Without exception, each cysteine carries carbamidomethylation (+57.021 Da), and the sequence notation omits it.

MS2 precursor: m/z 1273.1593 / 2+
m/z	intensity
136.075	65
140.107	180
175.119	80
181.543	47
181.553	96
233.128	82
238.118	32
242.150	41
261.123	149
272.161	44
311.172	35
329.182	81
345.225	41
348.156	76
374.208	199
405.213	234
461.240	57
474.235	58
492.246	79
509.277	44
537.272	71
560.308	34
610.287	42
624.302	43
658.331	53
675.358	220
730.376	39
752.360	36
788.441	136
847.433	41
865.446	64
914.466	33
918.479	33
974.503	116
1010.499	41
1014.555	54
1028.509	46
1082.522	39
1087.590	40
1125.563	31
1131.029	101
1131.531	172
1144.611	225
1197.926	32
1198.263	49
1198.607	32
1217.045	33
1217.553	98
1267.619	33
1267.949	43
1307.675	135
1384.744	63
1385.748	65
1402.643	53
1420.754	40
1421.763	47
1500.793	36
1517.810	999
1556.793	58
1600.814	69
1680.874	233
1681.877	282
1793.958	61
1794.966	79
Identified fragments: 175.119 is y1 +R, 675.358 is y6, 788.441 is y7 +L, 974.503 is y9 +GE, 1087.590 is y10 +L, 1144.611 is y11 +G, 1307.675 is y12 +Y, 1420.754 is y13 +L, 1517.810 is y14 +P, 1680.874 is y15 +Y, 1793.958 is y16 +L, 405.213 is b3 +YGK[Propionyl], 492.246 is b4 +S, 752.360 is b6 +PY, 865.446 is b7 +L, 1028.509 is b8 +Y, 1125.563 is b9 +P, 658.331 is y6-NH3, 1500.793 is y14-NH3, 474.235 is b4-H2O, 847.433 is b7-H2O, 1010.499 is b8-H2O, 233.128 is internal PY-CO, 242.150 is internal GK[Propionyl], 261.123 is internal PY, 272.161 is internal K[Propionyl]S, 311.172 is internal GK[Propionyl]S-H2O, 329.182 is internal GK[Propionyl]S, 348.156 is internal SPY, 374.208 is internal PYL, 461.240 is internal SPYL, 537.272 is internal PYLY, 136.075 is imm. Y, 1421.763 is y13 isotope, 1681.877 is y15 isotope, 1794.966 is y16 isotope
Call: YGK[Propionyl]SPYLYPLYGLGELPQGFAR - highly likely
Mods: propionylation on K3 | Molecular formula: C123H177N27O32 | Precursor mass error: -0.5 ppm | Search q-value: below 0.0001 | Precursor neutral mass: 2544.304 Da

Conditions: The study's record names Escherichia coli and Homo sapiens. The sample: strain: A549; material: cells; treatment: no fixation; dose: 1 mM labeling reagent; time: 30 min labeling; medium: Ham's F-12K with 10% FBS. Enzyme: trypsin. Acquired on Orbitrap Eclipse with HCD.